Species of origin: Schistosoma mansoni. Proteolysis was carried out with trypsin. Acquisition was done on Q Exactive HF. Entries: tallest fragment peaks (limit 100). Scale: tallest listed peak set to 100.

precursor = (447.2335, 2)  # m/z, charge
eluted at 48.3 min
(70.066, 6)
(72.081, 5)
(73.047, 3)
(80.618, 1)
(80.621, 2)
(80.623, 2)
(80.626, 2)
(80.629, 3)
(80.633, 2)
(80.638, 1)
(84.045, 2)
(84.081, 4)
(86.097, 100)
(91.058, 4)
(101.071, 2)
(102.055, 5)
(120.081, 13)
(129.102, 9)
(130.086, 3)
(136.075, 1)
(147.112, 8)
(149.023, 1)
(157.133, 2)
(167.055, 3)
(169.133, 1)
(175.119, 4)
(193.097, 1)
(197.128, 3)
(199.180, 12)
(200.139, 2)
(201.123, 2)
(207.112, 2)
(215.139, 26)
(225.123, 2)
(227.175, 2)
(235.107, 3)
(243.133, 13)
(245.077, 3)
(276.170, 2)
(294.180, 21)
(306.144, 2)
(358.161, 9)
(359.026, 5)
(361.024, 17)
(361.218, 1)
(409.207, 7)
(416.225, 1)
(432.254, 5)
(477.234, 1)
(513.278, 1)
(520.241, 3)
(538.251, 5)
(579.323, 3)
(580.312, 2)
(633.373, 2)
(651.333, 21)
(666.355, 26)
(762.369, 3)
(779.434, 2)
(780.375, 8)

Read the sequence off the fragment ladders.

Neutral mass 892.452 Da (precursor m/z 447.2335, 2+).

Here is the y series, read from the C-terminus and starting from water plus a proton (19.018):
y1 147.112: +128.094 = K
y2 294.180: +147.068 = F
y3 409.207: +115.027 = D
y4 538.251: +129.044 = E
y5 651.333: +113.082 = L/I
y6 780.375: +129.042 = E
From: last y ion; to: whole peptide (MH+); difference: 113.08 = L/I

Matched to LELEDFK, 892.454 Da calc. The ladders do not distinguish L from I.

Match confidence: high, 99%
Peak identities: imm. L/I = 86.097; a2 = 215.139; y2 = 294.180; y5 = 651.333; imm. F = 120.081; b2 = 243.133; y1-H2O = 129.102; int(LED) = 358.161; y6 = 780.375; y1 = 147.112; y3 = 409.207; y4 = 538.251; imm. E = 102.055; imm. K-NH3 = 84.081; y6-H2O = 762.369; int(ED) = 245.077; y1-NH3 = 130.086; y4-H2O = 520.241; y2-H2O = 276.170; imm. E-H2O = 84.045; b2-H2O = 225.123
Probable second peptide in the scan: LLSFAVSR (2+, m/z 446.77): y1 = 175.119; b2 = 227.175; y3 = 361.218; y4 = 432.254; y5 = 579.323; y6 = 666.355; y7 = 779.434